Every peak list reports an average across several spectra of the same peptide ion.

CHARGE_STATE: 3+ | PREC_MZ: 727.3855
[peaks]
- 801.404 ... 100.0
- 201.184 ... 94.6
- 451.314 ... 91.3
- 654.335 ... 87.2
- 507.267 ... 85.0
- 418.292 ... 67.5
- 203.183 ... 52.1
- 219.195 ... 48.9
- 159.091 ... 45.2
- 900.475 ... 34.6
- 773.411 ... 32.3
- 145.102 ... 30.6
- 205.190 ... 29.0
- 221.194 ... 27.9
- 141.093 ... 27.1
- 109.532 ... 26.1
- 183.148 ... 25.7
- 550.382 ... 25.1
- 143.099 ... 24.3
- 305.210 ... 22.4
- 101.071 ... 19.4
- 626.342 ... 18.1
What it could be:
  [iTRAQ8plex]-SDFFVAAQNC[Carbamidomethyl]WVK[iTRAQ8plex]: 99%
Calculated mass: 2179.1346 Da | Share of listed intensity explained: 55% | Protein: Triosephosphate isomerase, cytosolic (CTIMC, P48491) | Position in protein: 58-70 | Order taken from the database: S1-D2, A6-W11
Peak annotations: y1 +K[iTRAQ8plex] 451.314, y2 +V 550.382, b2 +[iTRAQ8plex]-SD 507.267, b3 +F 654.335, b4 +F 801.404, b5 +V 900.475, a3 626.342, a4 773.411, Imm-Q 101.071, Imm-W 159.091, cleaved tag 305.210

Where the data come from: Sample origin: Arabidopsis thaliana. Fragmentation | HCD.